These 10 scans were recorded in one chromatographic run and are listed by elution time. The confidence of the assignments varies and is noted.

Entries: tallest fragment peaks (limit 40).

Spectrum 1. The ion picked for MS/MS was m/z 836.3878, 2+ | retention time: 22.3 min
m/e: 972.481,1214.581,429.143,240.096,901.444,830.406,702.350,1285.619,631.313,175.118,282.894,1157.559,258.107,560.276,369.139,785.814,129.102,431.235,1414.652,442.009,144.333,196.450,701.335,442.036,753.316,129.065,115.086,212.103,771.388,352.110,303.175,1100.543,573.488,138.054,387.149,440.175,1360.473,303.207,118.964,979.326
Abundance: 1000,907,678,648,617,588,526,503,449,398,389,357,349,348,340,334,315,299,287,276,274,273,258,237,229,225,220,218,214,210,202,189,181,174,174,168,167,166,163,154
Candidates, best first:
1) EQEAGGQAAQAAEQQR (confident)
Precursor error: +0.1 ppm | Order not shown by the fragments: E1-Q2
Ions assigned: 129.065 (internal AG) | 175.118 (y1) | 240.096 (b2-H2O) | 258.107 (b2) | 303.175 (y2) | 369.139 (b3-H2O) | 387.149 (b3) | 431.235 (y3) | 440.175 (b4-H2O) | 560.276 (y4) | 631.313 (y5) | 702.350 (y6) | 753.316 (b8-H2O) | 830.406 (y7) | 901.444 (y8) | 972.481 (y9) | 1100.543 (y10) | 1157.559 (y11) | 1214.581 (y12) | 1285.619 (y13) | 1414.652 (y14)

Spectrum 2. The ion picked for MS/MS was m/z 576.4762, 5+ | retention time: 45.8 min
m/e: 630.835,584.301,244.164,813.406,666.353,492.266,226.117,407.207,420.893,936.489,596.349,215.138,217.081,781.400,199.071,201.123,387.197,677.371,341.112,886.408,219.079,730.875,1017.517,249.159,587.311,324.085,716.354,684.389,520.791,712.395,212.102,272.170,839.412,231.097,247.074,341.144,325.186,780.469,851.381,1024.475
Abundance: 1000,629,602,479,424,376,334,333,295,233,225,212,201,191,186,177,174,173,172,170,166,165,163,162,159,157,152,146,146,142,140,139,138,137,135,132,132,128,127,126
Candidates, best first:
1) GQIEDKADVDMDTEAPQVSHKPGGEPK (probable)
Precursor error: -0.2 ppm | Order not shown by the fragments: G1-D12, P16-V18, S19-H20, P22-E25, P26-K27
Ions assigned: 212.102 (internal PGG) | 244.164 (y2) | 325.186 (internal PQV) | 341.144 (internal PGGE) | 420.893 (y12+++) | 584.301 (y6) | 630.835 (y12++) | 666.353 (y13++) | 677.371 (internal PQVSHK) | 712.395 (y7) | 730.875 (y14++) | 781.400 (y15++) | 936.489 (y9)

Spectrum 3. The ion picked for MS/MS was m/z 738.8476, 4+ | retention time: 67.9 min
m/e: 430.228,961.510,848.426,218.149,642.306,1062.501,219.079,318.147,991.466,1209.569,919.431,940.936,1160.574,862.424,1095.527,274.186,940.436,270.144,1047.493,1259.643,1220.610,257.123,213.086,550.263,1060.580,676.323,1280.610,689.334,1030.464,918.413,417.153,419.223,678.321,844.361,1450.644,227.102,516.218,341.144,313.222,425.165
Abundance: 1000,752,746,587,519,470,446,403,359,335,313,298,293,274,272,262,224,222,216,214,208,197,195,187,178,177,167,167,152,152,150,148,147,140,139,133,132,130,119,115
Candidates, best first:
1) AKIDDADDTKPEEWDKPENIPDPDAK (probable)
Precursor error: -2.0 ppm | Order not shown by the fragments: A1-K2, D4-D8, T9-K10, P11-K16, P17-I20, P21-D22, P23-D24, A25-K26
Ions assigned: 218.149 (y2) | 313.222 (b3) | 341.144 (internal PEN) | 425.165 (internal PDPD) | 430.228 (y4) | 642.306 (y6) | 844.361 (b8) | 918.413 (y24+++) | 940.436 (y16++) | 940.936 (y16++ iso1) | 1095.527 (y10)

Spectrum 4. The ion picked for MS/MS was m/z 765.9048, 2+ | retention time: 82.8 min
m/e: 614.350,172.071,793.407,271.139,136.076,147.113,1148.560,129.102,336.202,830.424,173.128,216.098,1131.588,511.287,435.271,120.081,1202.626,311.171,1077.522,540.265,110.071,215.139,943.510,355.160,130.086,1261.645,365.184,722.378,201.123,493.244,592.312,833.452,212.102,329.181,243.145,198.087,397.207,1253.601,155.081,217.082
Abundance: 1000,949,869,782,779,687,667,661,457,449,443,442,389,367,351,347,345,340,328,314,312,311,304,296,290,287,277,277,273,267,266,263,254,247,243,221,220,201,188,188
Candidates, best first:
1) NTLAGEESQVELLK (probable)
Precursor error: +0.9 ppm | Order not shown by the fragments: N1-T2, G5-L13
Ions assigned: 129.102 (y1-H2O) | 130.086 (y1-NH3) | 147.113 (y1) | 198.087 (b2-H2O) | 216.098 (b2) | 311.171 (b3-H2O) | 329.181 (b3) | 1131.588 (y10) | 1202.626 (y11) | 1253.601 (b12-H2O)
Another precursor seems to contribute: VVHVVTSEMDNYEPGVYTEK, charge 3, m/z 766.03; its peaks: 336.202 (b3) | 435.271 (b4) | 540.265 (y4) | 793.407 (y7)

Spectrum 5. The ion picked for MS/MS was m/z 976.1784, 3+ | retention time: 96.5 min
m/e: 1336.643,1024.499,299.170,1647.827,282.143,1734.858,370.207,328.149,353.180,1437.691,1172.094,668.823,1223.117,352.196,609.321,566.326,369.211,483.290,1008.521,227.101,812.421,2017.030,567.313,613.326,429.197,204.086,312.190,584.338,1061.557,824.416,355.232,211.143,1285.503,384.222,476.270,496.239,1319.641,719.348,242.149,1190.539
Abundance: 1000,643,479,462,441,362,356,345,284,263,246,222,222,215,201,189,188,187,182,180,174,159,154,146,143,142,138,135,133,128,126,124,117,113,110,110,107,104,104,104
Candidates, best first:
1) QAVAITPETPAISPLTPSQPDAQHSELK (probable)
Precursor error: +1.7 ppm | Order not shown by the fragments: Q1-V3, P7-I12, P14-L15, P17-Q19, P20-D21, A22-Q23, S25-K28
Ions assigned: 211.143 (internal PL) | 227.101 (internal PE) | 242.149 (internal AVA) | 282.143 (b3-NH3) | 299.170 (b3) | 312.190 (internal ITP) | 328.149 (internal TPE) | 352.196 (b4-H2O) | 353.180 (b4-NH3) | 355.232 (internal AVAI) | 369.211 (internal PAIS) | 370.207 (b4) | 429.197 (internal TPET) | 476.270 (y4) | 483.290 (b5) | 496.239 (internal PETPA) | 566.326 (b6-H2O) | 567.313 (b6-NH3) | 584.338 (b6) | 609.321 (internal PETPAI) | 613.326 (y5) | 668.823 (y12++) | 719.348 (y13++) | 812.421 (y7) | 824.416 (y15++) | 1024.499 (y9) | 1061.557 (b11-H2O) | 1172.094 (y22++) | 1336.643 (y12) | 1437.691 (y13) | 1647.827 (y15) | 1734.858 (y16)

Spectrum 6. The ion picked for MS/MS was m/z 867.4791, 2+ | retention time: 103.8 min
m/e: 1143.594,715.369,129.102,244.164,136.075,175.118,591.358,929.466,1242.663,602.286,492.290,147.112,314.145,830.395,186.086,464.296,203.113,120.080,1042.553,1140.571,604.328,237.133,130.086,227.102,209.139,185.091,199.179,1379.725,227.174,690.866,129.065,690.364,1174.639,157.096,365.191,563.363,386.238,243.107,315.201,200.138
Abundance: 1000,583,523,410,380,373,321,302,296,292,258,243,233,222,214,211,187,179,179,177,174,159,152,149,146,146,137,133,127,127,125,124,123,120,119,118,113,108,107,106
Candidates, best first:
1) LLQHVTIVDLPGTGDR (likely)
2) LLQHVTLVDLPGTGDR (unlikely)
Ions assigned under the best match: 175.118 (y1) | 199.179 (a2) | 209.139 (internal HV-CO) | 227.174 (b2) | 237.133 (internal HV) | 365.191 (internal QHV) | 464.296 (a4) | 492.290 (b4) | 563.363 (a5) | 591.358 (b5) | 602.286 (y6) | 690.364 (y13++) | 690.866 (y13++ iso1) | 715.369 (y7) | 830.395 (y8) | 929.466 (y9) | 1042.553 (y10) | 1143.594 (y11) | 1242.663 (y12) | 1379.725 (y13)
Another precursor seems to contribute: AGGQVM(+15.99)TFDQLALAAPK, charge 2, m/z 867.45; its peaks: 129.065 (b2) | 147.112 (y1) | 186.086 (b3) | 244.164 (y2) | 314.145 (b4) | 315.201 (y3) | 386.238 (y4) | 1174.639 (y11)

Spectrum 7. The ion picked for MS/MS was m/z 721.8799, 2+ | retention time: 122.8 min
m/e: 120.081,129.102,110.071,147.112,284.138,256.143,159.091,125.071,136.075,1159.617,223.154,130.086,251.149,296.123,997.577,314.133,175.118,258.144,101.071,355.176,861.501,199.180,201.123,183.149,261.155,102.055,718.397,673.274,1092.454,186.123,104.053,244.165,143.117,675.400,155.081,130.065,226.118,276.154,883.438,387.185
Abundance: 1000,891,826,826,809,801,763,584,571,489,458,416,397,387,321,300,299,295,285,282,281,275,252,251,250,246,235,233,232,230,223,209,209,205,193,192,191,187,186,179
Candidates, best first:
1) PWAQEISLLEEK (probable)
Precursor error: -0.0 ppm | Order not shown by the fragments: P1-W2, Q4-I6, S7-E10
Ions assigned: 101.071 (immonium Q) | 102.055 (immonium E) | 129.102 (y1-H2O) | 130.086 (y1-NH3) | 147.112 (y1) | 159.091 (immonium W) | 256.143 (a2) | 258.144 (y2-H2O) | 276.154 (y2) | 284.138 (b2) | 355.176 (b3) | 387.185 (y3-H2O) | 718.397 (y6) | 1159.617 (y10)
Another precursor seems to contribute: REEEEFNTGPLSVLTQSVK, charge 3, m/z 721.70; its peaks: 673.274 (b5) | 675.400 (y6) | 861.501 (y8) | 1092.454 (b9)

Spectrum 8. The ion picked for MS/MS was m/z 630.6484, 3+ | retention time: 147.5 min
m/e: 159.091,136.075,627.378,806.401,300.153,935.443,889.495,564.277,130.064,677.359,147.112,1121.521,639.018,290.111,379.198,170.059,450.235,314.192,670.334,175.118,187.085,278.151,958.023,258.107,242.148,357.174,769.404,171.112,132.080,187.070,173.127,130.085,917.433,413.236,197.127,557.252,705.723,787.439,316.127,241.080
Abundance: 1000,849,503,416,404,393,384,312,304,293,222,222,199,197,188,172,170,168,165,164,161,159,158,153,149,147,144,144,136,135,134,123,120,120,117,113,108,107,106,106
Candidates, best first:
1) LGEIQEVWEELNATMK (confident)
Precursor error: -0.4 ppm | Order not shown by the fragments: L1-G2, Q5-E6
Ions assigned: 130.085 (y1-NH3) | 147.112 (y1) | 159.091 (immonium W) | 171.112 (b2) | 187.070 (internal GE) | 242.148 (internal IQ) | 258.107 (internal QE) | 278.151 (y2) | 300.153 (b3) | 316.127 (internal WE) | 357.174 (internal QEV) | 379.198 (y3) | 413.236 (b4) | 450.235 (y4) | 564.277 (y5) | 670.334 (b6) | 677.359 (y6) | 769.404 (b7) | 806.401 (y7) | 917.433 (y8-H2O) | 935.443 (y8) | 1121.521 (y9)

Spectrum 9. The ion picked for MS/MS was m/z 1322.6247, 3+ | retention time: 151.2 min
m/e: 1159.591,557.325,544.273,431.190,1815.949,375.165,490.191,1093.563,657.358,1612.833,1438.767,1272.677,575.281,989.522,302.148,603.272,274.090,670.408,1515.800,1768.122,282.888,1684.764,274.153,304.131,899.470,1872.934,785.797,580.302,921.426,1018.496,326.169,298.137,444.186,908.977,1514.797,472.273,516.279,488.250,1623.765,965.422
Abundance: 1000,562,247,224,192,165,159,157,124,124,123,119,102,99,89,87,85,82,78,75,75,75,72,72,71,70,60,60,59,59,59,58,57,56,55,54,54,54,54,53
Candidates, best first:
1) TMAAISSSTDPSSYDGFGPFMPGFELIPYNDIPALEK (probable)
Precursor error: +2.4 ppm | Order not shown by the fragments: T1-A3, S7-D10, P11-M21, P22-F24, E25-L26, P28-Y29, N30-D31, P33-K37
Ions assigned: 302.148 (internal FGP) | 304.131 (b3) | 326.169 (internal DIP) | 375.165 (b4) | 431.190 (internal PGFE) | 488.250 (b5) | 490.191 (internal PYND) | 544.273 (internal PGFEL) | 557.325 (y5) | 575.281 (b6) | 580.302 (y10++) | 603.272 (internal PYNDI) | 657.358 (internal PGFELI) | 670.408 (y6) | 899.470 (y8) | 965.422 (b10) | 1159.591 (y10) | 1272.677 (y11) | 1514.797 (y13) | 1515.800 (y13 iso1) | 1815.949 (y16)

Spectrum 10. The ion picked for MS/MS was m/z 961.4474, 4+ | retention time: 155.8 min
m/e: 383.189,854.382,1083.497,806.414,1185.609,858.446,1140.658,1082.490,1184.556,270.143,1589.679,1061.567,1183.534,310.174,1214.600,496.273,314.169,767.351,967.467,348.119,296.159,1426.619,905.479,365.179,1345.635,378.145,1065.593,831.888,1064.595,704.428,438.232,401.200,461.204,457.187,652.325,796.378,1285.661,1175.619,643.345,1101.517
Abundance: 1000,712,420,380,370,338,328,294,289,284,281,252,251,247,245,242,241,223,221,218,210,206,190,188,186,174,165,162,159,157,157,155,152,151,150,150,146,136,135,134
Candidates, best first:
1) MIGDLLNEQSLMYTALSEMIYDQTDISDDVQYK (probable)
Precursor error: -0.5 ppm | Order not shown by the fragments: M1-L6, N7-S10, Y13-I20, D22-Q23, D29-V30, Y32-K33
Ions assigned: 310.174 (y2) | 348.119 (internal SEM) | 401.200 (internal ALSE) | 438.232 (y3) | 461.204 (internal LSEM) | 643.345 (b6) | 652.325 (y5) | 767.351 (y6) | 854.382 (y7) | 967.467 (y8) | 1082.490 (y9) | 1083.497 (b10-H2O) | 1101.517 (b10) | 1183.534 (y10) | 1214.600 (b11) | 1345.635 (b12) | 1426.619 (y12) | 1589.679 (y13)

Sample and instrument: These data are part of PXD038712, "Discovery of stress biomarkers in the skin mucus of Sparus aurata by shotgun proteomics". Organism: Sparus aurata. Recorded for this sample: material: skin mucus; treatment: hypoxia. Proteins were subjected to digestion with trypsin. The peptides were measured on Q Exactive.